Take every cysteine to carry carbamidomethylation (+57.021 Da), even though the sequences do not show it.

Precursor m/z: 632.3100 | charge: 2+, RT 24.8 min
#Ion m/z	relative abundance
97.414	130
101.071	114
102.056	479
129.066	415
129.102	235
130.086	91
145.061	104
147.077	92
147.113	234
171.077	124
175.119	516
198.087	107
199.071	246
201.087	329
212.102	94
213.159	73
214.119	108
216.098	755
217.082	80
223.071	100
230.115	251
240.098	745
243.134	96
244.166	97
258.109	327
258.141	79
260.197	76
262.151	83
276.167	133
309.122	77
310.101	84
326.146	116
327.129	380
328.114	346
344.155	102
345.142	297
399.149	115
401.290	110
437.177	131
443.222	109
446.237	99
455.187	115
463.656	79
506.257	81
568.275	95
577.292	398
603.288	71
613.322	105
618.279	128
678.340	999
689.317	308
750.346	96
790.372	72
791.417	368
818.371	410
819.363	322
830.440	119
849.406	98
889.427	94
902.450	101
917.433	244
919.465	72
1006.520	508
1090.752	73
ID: EQSQLTATQ[Deamidated]TR
Estimated probability: 0.99
Modified residues: deamidation on Q9 | Chemical formula: C50H86N16O22 | Monoisotopic mass: 1262.6103 Da | Backbone bonds with an ion: 8 of 10 | Protein's organism: Homo sapiens
Assignments: 678.340 y6, 216.098 internal-QS, 240.098 b2-18, 175.119 y1, 1006.520 y9, 102.056 a1, 577.292 y5, 327.129 b3-18, 791.417 y7, 328.114 b3-17, 258.109 b2, 345.142 b3, 230.115 a2, 276.167 y2, 326.146 internal-QSQ-18, 455.187 b4-18, 101.071 imm Q, 198.087 internal-QS-18, 344.155 internal-QSQ, 902.450 y8-17, 568.275 b5-18, 506.257 y4

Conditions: Sampled organism(s): Homo sapiens. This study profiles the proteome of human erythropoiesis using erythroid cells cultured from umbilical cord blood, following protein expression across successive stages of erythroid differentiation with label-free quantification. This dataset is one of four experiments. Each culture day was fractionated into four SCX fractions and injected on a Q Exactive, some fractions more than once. Enzyme: trypsin. Method used for fragmentation: HCD.